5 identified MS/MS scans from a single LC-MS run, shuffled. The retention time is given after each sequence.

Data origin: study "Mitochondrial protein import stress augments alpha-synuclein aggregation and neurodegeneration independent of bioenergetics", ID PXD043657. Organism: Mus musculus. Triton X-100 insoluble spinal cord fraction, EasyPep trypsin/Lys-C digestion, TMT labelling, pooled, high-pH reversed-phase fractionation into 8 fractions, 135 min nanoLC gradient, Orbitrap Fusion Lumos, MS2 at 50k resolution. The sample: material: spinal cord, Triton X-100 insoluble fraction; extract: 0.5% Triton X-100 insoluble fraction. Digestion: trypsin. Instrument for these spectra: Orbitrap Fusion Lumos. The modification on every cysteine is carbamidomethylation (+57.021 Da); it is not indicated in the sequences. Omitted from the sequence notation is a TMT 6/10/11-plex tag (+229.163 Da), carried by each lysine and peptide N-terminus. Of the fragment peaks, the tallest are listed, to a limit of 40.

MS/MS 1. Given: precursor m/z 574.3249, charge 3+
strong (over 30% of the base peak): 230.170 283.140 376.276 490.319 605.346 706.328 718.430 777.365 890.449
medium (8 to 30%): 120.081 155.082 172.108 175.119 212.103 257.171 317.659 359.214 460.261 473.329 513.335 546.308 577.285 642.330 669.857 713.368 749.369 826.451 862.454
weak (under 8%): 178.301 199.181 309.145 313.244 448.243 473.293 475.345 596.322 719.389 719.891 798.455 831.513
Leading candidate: AM[Oxidation]EEALILDNK
Confidence: confident, 99%
Alternative assignments: none
Marked peaks:
  230.170 cleaved tag
  376.276 y1
  448.243 b2
  473.293 y2-17
  490.319 y2
  577.285 b3
  605.346 y3
  642.330 b4-64
  706.328 b4
  713.368 b5-64
  718.430 y4
  749.369 a5
  777.365 b5
  826.451 b6-64
  831.513 y5
  862.454 a6
  890.449 b6
tR = 90.6 min

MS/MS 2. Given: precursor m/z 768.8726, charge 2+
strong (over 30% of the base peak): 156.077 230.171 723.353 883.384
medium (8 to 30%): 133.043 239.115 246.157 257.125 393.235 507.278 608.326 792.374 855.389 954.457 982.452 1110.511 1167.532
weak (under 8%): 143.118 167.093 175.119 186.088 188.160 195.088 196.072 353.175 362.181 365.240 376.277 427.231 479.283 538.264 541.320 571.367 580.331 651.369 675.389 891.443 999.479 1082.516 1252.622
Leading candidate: YNTDCVQGLTH
Confidence: confident, 99%
Alternative assignments: none
Marked peaks:
  133.043 imm(C(cam))
  156.077 y1
  186.088 int. QG
  230.171 cleaved tag
  239.115 y2-18
  257.125 y2
  365.240 a1
  393.235 b1
  427.231 y4
  479.283 a2
  507.278 b2
  538.264 y5-17
  580.331 a3
  608.326 b3
  723.353 b4
  855.389 a5
  883.384 b5
  954.457 a6
  982.452 b6
  1082.516 a7
  1110.511 b7
  1167.532 b8
tR = 60.0 min

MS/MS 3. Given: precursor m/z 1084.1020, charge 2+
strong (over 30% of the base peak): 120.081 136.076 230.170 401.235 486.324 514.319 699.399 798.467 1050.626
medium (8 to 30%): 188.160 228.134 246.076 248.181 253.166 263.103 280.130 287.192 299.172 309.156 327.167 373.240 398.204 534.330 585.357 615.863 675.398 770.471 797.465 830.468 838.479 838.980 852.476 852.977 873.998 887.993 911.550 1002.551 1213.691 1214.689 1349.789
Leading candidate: GNLANVIRYFPTQALNF
Confidence: confident, 99%
Alternative assignments: none
Marked peaks:
  120.081 imm(F)
  136.076 imm(Y)
  228.134 int. NL
  230.170 cleaved tag
  263.103 y2-17
  280.130 y2
  287.192 b1
  299.172 int. NLA
  309.156 int. PTQ-18
  327.167 int. PTQ
  373.240 a2
  398.204 int. PTQA
  401.235 b2
  486.324 a3
  514.319 b3
  534.330 b8^2
  585.357 b4
  615.863 b9^2
  699.399 b5
  770.471 a6
  798.467 b6
  852.476 b13^2
  852.977 b13^2+i
  887.993 b14^2
  911.550 b7
  1050.626 b8-17
  1213.691 b9-17
  1214.689 b9-17+i
tR = 126.9 min

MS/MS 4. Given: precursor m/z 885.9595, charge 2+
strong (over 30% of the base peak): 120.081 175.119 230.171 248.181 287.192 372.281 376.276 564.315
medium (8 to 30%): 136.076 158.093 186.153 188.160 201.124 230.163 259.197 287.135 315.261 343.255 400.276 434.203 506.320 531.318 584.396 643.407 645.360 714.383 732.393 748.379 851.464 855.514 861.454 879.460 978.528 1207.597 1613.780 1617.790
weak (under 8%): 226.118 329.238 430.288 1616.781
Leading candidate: GIMNSFVNDIFER
Confidence: confident, 99%
Alternative assignments: none
Marked peaks:
  120.081 imm(F)
  158.093 y1-17
  175.119 y1
  230.171 cleaved tag
  259.197 a1
  287.135 y2-17
  287.192 b1
  372.281 a2
  400.276 b2
  434.203 y3-17
  531.318 b3
  564.315 y4
  645.360 b4
  714.383 b5-18
  732.393 b5
  851.464 a6
  861.454 b6-18
  879.460 b6
  978.528 b7
  1207.597 b9
tR = 119.9 min

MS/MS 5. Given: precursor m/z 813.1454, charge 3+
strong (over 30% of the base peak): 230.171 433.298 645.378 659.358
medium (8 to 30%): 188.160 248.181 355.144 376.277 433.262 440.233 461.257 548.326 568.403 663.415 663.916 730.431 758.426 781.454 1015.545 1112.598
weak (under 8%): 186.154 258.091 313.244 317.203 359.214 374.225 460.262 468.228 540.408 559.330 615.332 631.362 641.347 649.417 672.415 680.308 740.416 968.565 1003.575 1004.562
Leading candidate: SGSPTVPIKPPCIPN[Deamidated]GK
Confidence: confident, 99%
Alternative assignments: none
Marked peaks:
  230.171 cleaved tag
  258.091 int. PC
  317.203 b1
  355.144 int. PPC
  374.225 b2
  376.277 y1
  433.262 a3
  433.298 y2
  461.257 b3
  468.228 int. PPCI
  548.326 y3
  568.403 int. PIK
  631.362 a5
  641.347 b5-18
  645.378 y4
  659.358 b5
  663.415 b9^2
  663.916 b9^2+i
  680.308 int. PPCIPN[Deamidated]
  730.431 a6
  740.416 b6-18
  758.426 b6
  968.565 b8
  1015.545 y7
  1112.598 y8
tR = 84.3 min